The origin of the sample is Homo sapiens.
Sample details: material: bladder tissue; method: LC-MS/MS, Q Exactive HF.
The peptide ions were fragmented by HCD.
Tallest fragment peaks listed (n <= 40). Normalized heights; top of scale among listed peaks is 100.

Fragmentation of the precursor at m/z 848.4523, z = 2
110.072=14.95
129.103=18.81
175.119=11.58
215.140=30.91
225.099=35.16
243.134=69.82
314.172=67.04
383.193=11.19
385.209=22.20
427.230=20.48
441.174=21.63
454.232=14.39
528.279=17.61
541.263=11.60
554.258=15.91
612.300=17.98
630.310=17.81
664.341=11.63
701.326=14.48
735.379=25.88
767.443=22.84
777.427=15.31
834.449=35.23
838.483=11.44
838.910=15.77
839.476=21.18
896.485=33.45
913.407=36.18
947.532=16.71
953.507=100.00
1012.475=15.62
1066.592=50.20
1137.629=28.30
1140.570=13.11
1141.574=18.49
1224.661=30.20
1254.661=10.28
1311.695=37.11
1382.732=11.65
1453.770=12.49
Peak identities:
ion	m/z
immonium H	110.07
a2	215.14
b2	243.13
b3	314.17
b4	385.21
y4	427.23
b5-H2O	454.23
y5	528.28
b6-H2O	541.26
b7-H2O	612.30
b7	630.31
y9	896.49
y10	953.51
y11	1066.59
y12	1137.63
y13	1224.66
y14	1311.70
y15	1382.73
y16	1453.77
Assignment: LEAASSALGGPTLTHAVT - 0.99
Modified residues: none
Formula: C73H122N20O26
Theoretical neutral mass: 1694.8839 Da
Bonds covered: 10 of 17
Protein: Ubiquitin carboxyl-terminal hydrolase 24 (USP24, Q9UPU5)
Taxon: Homo sapiens
Measured neutral mass: 1694.890 Da
Residues the ladder does not order: L1-E2, G10-L13, H15-T18
Likely co-fragmented peptide: SHTDIKVPDFSEYR (2+), giving y1 175.12, b2 225.10, b4 441.17, b5 554.26, y5 701.33, y7 913.41, y8 1012.48, b10 1140.57